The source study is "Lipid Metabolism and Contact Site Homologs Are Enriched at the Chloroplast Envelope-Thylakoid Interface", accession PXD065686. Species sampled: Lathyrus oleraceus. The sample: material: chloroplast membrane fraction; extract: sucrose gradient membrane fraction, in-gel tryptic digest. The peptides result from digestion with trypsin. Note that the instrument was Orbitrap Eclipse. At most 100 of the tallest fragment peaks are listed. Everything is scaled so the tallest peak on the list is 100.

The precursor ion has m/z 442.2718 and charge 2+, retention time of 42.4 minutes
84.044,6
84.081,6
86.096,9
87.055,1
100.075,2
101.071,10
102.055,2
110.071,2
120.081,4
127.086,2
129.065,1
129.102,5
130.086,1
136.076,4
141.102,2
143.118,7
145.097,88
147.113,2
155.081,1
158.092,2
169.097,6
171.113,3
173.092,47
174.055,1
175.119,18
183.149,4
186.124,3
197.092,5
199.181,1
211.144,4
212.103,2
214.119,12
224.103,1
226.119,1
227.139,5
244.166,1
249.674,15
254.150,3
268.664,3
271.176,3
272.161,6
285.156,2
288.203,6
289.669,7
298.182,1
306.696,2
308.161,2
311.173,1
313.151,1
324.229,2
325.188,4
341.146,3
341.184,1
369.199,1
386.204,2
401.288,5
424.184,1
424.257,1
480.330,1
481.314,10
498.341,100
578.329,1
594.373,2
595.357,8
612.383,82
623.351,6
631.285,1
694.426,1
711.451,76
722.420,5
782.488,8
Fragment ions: 175.119 -> y1 | 288.203 -> y2 | 401.288 -> y3 | 498.341 -> y4 | 249.674 -> y4++ | 612.383 -> y5 | 306.696 -> y5++ | 711.451 -> y6 | 782.488 -> y7 | 173.092 -> b2 | 272.161 -> b3 | 386.204 -> b4 | 158.092 -> y1-NH3 | 271.176 -> y2-NH3 | 480.330 -> y4-H2O | 481.314 -> y4-NH3 | 595.357 -> y5-NH3 | 298.182 -> y5-NH3++ | 694.426 -> y6-NH3 | 155.081 -> b2-H2O | 254.150 -> b3-H2O | 578.329 -> b6-H2O | 145.097 -> a2 | 244.166 -> a3 | 143.118 -> AV-CO internal | 171.113 -> AV internal | 183.149 -> PL-CO internal | 186.124 -> VN-CO internal | 211.144 -> PL internal | 212.103 -> NP internal | 214.119 -> VN internal | 285.156 -> AVN internal | 311.173 -> VNP internal | 324.229 -> PLL internal | 325.188 -> NPL internal | 424.257 -> VNPL internal | 86.096 -> Imm-L/I | 87.055 -> Imm-N
Assignment: TAVNPLLR 0.99
Modified residues: none | Theoretical neutral mass: 882.5287 Da | Precursor error: +0.4 ppm | Cleavages seen: 7 of 7 | From protein: Photosystem I reaction center subunit XI, chloroplastic (KIW84_033432, A0A9D4XXL8) | Position in protein: 91-98